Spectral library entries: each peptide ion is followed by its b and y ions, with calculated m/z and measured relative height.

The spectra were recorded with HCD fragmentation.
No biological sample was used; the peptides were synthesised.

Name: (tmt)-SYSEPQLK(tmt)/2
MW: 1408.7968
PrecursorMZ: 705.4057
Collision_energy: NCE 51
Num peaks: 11
317.202 100 b1
376.276 43 y1
422.260 2 y5++
480.266 52 b2
489.360 22 y2
567.298 41 b3
617.418 5 y3
696.340 20 b4
714.471 11 y4
793.393 4 b5
921.452 2 b6

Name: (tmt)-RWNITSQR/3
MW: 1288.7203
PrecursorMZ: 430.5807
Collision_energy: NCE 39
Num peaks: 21
175.119 75 y1
193.639 20 b1++
195.608 1 y3++
246.132 2 y4++
286.679 4 b2++
303.178 11 y2
343.700 35 b3++
390.210 67 y3
400.242 14 b4++
450.766 29 b5++
491.257 100 y4
494.282 29 b6++
558.312 23 b7++
572.351 4 b2
604.341 17 y5
686.394 4 b3
718.384 9 y6
799.478 1 b4
900.525 1 b5
904.464 9 y7
987.557 1 b6

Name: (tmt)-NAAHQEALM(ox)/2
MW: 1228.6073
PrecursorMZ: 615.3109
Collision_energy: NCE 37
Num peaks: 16
166.053 24 y1
279.137 11 y2
312.177 18 b4++
344.213 4 b1
350.174 2 y3
376.206 55 b5++
415.250 11 b2
440.727 100 b6++
476.246 67 b7++
486.287 48 b3
532.788 4 b8++
623.346 51 b4
751.405 10 b5
880.447 12 b6
951.485 7 b7
1064.569 1 b8

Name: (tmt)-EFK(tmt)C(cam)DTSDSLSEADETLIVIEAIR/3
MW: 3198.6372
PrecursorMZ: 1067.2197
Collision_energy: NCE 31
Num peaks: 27
175.119 23 y1
359.240 8 y3
488.283 8 y4
569.802 66 b5++
601.367 15 y5
700.435 25 y6
721.355 100 b8++
764.871 24 b9++
813.519 22 y7
821.413 55 b10++
864.929 26 b11++
926.603 17 y8
929.451 60 b12++
964.969 26 b13++
1022.483 44 b14++
1027.651 23 y9
1087.004 20 b15++
1137.528 20 b16++
1156.694 26 y10
1194.070 22 b17++
1250.612 19 b18++
1271.721 30 y11
1300.146 12 b19++
1342.758 28 y12
1513.270 8 b23++
1558.832 22 y14
1758.948 14 y16

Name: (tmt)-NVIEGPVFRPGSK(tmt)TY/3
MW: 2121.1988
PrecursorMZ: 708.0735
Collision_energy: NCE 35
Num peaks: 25
283.129 2 y2
344.213 77 b1
441.250 18 y6++
443.282 70 b2
519.301 4 y7++
556.366 45 b3
592.835 2 y8++
621.364 32 b9++
640.387 7 y3
685.408 58 b4
690.896 12 y10++
698.401 7 b11++
719.406 100 y11++
727.419 7 y4
742.430 58 b5
783.927 17 y12++
784.440 26 y5
840.470 28 y13++
881.493 83 y6
890.004 18 y14++
938.551 21 b7
1037.594 2 y7
1085.619 4 b8
1184.662 2 y8
1437.805 2 y11

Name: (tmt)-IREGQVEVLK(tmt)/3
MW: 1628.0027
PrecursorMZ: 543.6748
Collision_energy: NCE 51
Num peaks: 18
250.181 19 b2++
314.703 8 b3++
343.213 13 b4++
343.254 50 b1
359.239 3 y4++
376.276 100 y1
407.243 43 b5++
456.777 16 b6++
489.360 72 y2
499.355 10 b2
521.298 40 b7++
588.428 22 y3
685.419 53 b4
717.471 13 y4
813.478 22 b5
816.539 4 y5
912.546 9 b6
1041.589 31 b7

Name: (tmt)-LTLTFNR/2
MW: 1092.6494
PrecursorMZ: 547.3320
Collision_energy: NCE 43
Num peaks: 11
175.119 100 y1
289.162 11 y2
343.254 52 b1
436.230 12 y3
444.302 72 b2
537.278 16 y4
557.386 73 b3
650.362 14 y5
658.434 84 b4
751.410 42 y6
805.502 10 b5

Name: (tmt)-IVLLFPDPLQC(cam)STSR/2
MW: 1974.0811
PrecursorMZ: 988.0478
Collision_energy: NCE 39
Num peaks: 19
175.119 6 y1
262.151 2 y2
343.254 56 b1
363.199 2 y3
442.323 60 b2
450.231 3 y4
555.407 60 b3
610.261 2 y5
668.491 42 b4
738.320 2 y6
815.559 16 b5
948.457 100 y8
1027.639 9 b7
1063.484 1 y9
1160.536 12 y10
1307.605 7 y11
1420.689 3 y12
1533.773 2 y13
1632.841 1 y14

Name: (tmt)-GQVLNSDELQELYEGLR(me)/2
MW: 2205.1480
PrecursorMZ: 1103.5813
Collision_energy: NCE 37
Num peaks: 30
189.135 48 y1
287.192 28 b1
302.219 3 y2
359.240 50 y3
415.250 100 b2
488.283 8 y4
514.319 75 b3
627.403 47 b4
651.346 10 y5
741.446 34 b5
764.430 25 y6
828.478 8 b6
893.473 9 y7
943.505 36 b7
1021.531 8 y8
1072.547 36 b8
1134.615 18 y9
1185.631 20 b9
1263.658 31 y10
1313.690 9 b10
1378.685 7 y11
1442.732 17 b11
1465.717 16 y12
1555.817 10 b12
1579.760 22 y13
1692.844 21 y14
1718.880 4 b13
1791.912 8 y15
1847.922 3 b14
1919.971 2 y16

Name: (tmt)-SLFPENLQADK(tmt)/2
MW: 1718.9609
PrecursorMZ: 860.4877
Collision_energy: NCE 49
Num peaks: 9
317.202 100 b1
376.276 36 y1
430.286 48 b2
491.303 6 y2
562.340 8 y3
577.355 18 b3
690.398 2 y4
803.450 3 b5
917.493 3 b6

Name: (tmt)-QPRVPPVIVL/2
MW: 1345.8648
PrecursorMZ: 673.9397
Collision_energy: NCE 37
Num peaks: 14
132.102 3 y1
231.170 18 y2
358.229 20 b1
404.256 9 b5++
452.782 22 b6++
502.316 65 b7++
558.858 100 b8++
608.392 42 b9++
611.383 6 b3
637.428 10 y6
710.451 5 b4
989.651 15 y9
1003.625 23 b7
1116.709 17 b8

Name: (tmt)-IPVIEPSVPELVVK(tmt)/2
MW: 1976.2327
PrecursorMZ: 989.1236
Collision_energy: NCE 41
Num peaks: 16
343.254 100 b1
376.276 48 y1
440.307 9 b2
475.344 32 y2
539.375 18 b3
574.413 13 y3
652.460 9 b4
687.497 8 y4
781.502 9 b5
816.539 1 y5
913.592 30 y6
965.587 2 b7
1012.660 2 y7
1064.655 2 b8
1099.692 1 y8
1196.745 6 y9

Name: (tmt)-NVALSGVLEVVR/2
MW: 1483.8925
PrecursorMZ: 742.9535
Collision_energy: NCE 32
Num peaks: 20
175.119 69 y1
274.187 7 y2
344.213 78 b1
373.256 44 y3
443.282 74 b2
502.298 7 y4
514.319 60 b3
615.382 9 y5
627.403 49 b4
714.435 33 b5
771.472 55 y7
858.504 56 y8
870.525 59 b7
971.588 44 y9
983.609 24 b8
1042.625 100 y10
1112.651 56 b9
1141.694 44 y11
1211.720 21 b10
1310.788 24 b11

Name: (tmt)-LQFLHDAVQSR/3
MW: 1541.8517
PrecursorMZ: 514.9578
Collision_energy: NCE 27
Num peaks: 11
406.704 100 y7++
434.766 67 b5++
471.313 33 b2
489.278 17 y4
492.279 83 b6++
527.798 33 b7++
560.315 50 y5
618.381 50 b3
675.342 67 y6
731.465 50 b4
812.401 33 y7